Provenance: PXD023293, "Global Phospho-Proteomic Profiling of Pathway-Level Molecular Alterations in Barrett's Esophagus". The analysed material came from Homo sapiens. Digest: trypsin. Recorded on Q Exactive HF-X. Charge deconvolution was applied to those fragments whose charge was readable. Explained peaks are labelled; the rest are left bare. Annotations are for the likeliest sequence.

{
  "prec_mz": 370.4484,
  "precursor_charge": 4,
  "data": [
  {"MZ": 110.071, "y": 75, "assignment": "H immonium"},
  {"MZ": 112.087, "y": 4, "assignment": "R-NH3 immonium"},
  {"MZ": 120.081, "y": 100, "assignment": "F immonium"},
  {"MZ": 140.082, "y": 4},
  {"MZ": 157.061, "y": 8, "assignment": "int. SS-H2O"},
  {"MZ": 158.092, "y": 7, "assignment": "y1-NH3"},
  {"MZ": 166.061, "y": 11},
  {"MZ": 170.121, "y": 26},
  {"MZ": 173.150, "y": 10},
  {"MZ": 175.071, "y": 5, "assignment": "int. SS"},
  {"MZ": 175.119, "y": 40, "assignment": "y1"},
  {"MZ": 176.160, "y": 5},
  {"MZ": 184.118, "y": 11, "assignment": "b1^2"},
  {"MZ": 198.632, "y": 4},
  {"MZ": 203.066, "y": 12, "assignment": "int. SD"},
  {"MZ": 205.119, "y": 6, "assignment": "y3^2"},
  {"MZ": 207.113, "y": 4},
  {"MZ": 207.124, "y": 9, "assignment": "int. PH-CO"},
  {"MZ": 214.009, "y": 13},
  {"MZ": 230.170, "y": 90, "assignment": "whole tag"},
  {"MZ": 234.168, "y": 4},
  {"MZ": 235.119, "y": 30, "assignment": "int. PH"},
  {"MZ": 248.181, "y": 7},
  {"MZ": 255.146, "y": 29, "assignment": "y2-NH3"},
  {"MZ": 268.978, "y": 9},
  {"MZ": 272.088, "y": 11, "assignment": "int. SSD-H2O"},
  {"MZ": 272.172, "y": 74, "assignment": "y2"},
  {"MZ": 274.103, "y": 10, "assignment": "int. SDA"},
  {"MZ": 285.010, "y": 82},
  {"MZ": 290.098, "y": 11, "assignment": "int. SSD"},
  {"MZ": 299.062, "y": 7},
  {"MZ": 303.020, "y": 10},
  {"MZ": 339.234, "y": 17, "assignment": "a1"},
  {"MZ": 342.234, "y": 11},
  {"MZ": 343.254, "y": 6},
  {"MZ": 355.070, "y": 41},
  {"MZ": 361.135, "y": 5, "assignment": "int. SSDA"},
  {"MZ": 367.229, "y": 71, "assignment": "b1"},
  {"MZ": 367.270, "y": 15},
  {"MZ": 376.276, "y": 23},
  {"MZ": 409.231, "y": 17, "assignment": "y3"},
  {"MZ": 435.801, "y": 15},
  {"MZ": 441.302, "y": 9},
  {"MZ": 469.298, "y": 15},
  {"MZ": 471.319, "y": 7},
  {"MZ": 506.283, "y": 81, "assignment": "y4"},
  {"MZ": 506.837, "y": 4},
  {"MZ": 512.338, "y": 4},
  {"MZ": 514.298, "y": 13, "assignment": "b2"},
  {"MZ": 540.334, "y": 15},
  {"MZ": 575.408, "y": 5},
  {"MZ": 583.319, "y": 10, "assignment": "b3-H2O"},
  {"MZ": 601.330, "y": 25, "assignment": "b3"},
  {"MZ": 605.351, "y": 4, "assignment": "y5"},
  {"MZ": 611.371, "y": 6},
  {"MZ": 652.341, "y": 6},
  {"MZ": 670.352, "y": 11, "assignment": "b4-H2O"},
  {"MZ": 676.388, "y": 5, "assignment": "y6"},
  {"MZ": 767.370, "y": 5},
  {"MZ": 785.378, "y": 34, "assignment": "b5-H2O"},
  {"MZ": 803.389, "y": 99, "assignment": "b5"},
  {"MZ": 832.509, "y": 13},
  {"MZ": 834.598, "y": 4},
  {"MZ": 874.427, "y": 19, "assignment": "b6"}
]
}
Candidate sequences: {"(tmt)-HFSSDAVPHPR": "99%"}
Modified residues: a TMT 6/10/11-plex tag on the N-terminus
Formula: C63[13C]4H100N19[15N]O18
Mass error: +1.1 ppm
Matched intensity: 70%
Cleavages seen: 9 of 10
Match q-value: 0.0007
Protein's organism: Homo sapiens
Observed mass: 1477.764 Da
Order not shown by the fragments: S4-D5